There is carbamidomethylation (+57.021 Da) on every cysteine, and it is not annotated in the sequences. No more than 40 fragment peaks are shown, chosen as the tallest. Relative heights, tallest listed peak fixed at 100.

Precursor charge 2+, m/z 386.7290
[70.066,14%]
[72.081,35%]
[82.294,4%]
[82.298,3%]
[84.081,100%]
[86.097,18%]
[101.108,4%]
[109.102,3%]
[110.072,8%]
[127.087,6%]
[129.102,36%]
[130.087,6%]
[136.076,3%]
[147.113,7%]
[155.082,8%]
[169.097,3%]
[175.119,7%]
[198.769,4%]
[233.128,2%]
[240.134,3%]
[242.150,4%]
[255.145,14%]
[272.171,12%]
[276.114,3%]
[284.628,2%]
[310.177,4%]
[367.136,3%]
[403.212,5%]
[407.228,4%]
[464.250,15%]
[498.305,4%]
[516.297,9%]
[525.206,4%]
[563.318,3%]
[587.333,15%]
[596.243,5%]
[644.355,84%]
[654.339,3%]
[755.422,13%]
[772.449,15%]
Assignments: 175.119 [y_1 +R]; 272.171 [y_2 +P]; 403.212 [y_3 +M]; 516.297 [y_4 +L]; 587.333 [y_5 +A]; 644.355 [y_6 +G]; 255.145 [y_2-NH3]; 169.097 [b_2-NH3]; 240.134 [b_3-NH3]; 101.108 [a_1]; 772.449 [prec]; 242.150 [int. GAL]; 70.066 [imm(P)]; 84.081 [imm(K-NH3)]; 86.097 [imm(L/I)]
Leading candidate: KGALMPR
Match confidence: 99%
PTMs: none
Precursor mass error: +1.2 ppm
Matched intensity: 62%
Cleavages seen: 6 of 6
Order not shown by the fragments: none
Further peaks fit a co-eluting peptide: SAHNDAVGPYK [z=3] - 147.113 [y_1]; 310.177 [y_2]; 407.228 [y_3]; 464.250 [y_4]; 525.206 [b_5]; 563.318 [y_5]; 596.243 [b_6]

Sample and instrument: Recorded for this sample: organism: Treponema phagedenis; material: cell pellet. Proteolysis was carried out with trypsin. MS/MS acquired on Q Exactive.